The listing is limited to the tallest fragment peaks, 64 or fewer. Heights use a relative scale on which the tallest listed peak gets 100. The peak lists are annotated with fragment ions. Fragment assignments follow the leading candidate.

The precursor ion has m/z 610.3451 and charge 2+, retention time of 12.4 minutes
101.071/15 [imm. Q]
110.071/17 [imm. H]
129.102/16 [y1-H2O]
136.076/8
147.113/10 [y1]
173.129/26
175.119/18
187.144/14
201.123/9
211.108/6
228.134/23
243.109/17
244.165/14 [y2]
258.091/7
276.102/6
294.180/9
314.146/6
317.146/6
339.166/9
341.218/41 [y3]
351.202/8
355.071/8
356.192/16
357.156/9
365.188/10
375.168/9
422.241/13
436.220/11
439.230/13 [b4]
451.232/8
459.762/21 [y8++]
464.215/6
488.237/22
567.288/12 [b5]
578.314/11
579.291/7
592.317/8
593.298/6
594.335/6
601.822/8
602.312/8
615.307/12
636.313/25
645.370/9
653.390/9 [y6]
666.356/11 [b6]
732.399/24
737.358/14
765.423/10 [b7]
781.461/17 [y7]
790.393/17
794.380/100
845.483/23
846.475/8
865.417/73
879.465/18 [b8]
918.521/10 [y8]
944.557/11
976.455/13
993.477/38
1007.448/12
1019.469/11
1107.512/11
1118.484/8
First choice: STIHQVVNPPK (very high, 99%)
Molecular formula: C54H90N16O16
Error: +2.9 ppm
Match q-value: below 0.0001
Protein: 2OG-Fe(II) oxygenase (Celly_2923, F0RC76)
Species: Cellulophaga lytica
Observed mass: 1218.676 Da
Probably mixed in: INQAGTGQFER [z=2] - y1 175.119, b2 228.134, b3 356.192, y3 451.232, y4 579.291, y5 636.313, y6 737.358, y7 794.380, y8 865.417, y9 993.477, y10 1107.512

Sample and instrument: Species listed for the study: Cellulophaga lytica and Pseudosulfitobacter pseudonitzschiae. Recorded for this sample: material: cells from agar colonies; medium: RMAR agar (1.2% agar). Cleavage enzyme: trypsin. Recorded with HCD fragmentation (instrument: Orbitrap Exploris 480).